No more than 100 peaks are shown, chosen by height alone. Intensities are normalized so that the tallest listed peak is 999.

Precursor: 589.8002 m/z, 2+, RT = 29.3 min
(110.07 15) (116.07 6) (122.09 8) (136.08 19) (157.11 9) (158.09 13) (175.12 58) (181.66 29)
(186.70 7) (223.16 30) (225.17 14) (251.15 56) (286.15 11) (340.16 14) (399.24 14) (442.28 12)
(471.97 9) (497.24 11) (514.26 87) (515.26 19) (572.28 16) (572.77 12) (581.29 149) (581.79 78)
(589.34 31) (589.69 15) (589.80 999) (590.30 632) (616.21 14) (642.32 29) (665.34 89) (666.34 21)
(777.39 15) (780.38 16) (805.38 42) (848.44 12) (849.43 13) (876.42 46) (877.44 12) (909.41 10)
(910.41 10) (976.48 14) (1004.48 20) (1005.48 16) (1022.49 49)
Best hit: RLEDQYAQR
Confidence in the match: 99%
Chemical formula: C49H79N17O17
Calculated mass: 1177.5840 Da
Intensity explained: 88%
From protein: Phage shock protein A (IM30) (Rv1638A, L7N673)
Protein positions: 58-66
Labelled peaks:
136.08 immonium Y
157.11 y1-H2O
158.09 y1-NH3
175.12 y1
286.15 y2-NH3
399.24 b3
497.24 b4-NH3
514.26 b4
515.26 b4 isotope
581.29 parent-NH3++
581.79 parent-NH3++ isotope
589.80 parent++
590.30 parent++ isotope
642.32 b5
665.34 y5
666.34 y5 isotope
777.39 a6
805.38 b6
876.42 b7
909.41 y7
910.41 y7 isotope
976.48 a8
1004.48 b8
1005.48 b8 isotope
1022.49 y8

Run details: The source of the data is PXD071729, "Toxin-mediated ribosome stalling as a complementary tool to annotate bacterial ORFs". Organism(s): Mycobacterium tuberculosis H37Rv. Protein digestion was performed with trypsin. The mass spectrometer was Orbitrap Eclipse.